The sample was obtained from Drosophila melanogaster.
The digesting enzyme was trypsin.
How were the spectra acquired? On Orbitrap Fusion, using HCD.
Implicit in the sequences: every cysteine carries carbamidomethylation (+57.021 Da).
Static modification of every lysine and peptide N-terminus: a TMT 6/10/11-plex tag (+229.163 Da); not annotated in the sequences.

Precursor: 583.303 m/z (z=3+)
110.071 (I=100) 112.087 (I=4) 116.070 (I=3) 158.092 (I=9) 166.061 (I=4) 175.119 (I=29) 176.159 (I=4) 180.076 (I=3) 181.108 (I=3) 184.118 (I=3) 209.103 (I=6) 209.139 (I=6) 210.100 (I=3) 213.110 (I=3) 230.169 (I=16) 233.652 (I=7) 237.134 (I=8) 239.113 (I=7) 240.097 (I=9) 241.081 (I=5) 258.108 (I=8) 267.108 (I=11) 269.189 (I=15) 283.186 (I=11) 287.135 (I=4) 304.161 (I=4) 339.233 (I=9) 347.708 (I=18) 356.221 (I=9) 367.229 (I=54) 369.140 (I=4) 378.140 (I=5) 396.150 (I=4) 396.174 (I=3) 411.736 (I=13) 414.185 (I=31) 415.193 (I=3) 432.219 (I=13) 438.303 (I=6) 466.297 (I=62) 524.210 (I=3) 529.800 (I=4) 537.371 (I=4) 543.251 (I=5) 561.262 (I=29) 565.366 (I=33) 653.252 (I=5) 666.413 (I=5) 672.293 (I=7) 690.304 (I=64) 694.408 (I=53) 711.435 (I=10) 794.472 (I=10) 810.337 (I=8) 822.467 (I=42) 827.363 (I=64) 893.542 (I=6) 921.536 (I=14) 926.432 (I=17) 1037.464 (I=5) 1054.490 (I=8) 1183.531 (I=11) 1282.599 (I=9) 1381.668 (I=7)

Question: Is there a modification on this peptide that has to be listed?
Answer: No reportable modification.

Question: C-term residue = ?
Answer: Arginine, R.

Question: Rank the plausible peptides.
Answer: HVVEQVHEEQER
ID confidence: near certain, 99%

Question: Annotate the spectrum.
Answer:
mz,ion
175.119,y1+
304.161,y2+
432.219,y3+
561.262,y4+
690.304,y5+
827.363,y6+
414.185,y6++
926.432,y7+
1054.490,y8+
1183.531,y9+
1282.599,y10+
1381.668,y11+
367.229,b1+
184.118,b1++
466.297,b2+
233.652,b2++
565.366,b3+
283.186,b3++
694.408,b4+
347.708,b4++
822.467,b5+
411.736,b5++
921.536,b6+
529.800,b7++
158.092,y1-NH3+
287.135,y2-NH3+
415.193,y3-NH3+
543.251,y4-H2O+
672.293,y5-H2O+
810.337,y6-NH3+
1037.464,y8-NH3+
339.233,a1+
438.303,a2+
537.371,a3+
666.413,a4+
794.472,a5+
893.542,a6+
209.139,VH-CO internal
237.134,VH internal
239.113,HE-CO internal
240.097,EQ-H2O internal
258.108,EQ internal
267.108,HE internal
378.140,HEE-H2O internal
396.150,HEE internal
524.210,HEEQ internal
110.071,imm H
112.087,imm R-NH3
230.169,intact tag

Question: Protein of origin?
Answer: Paramyosin, long form (Prm, P35415), residues 694 to 705.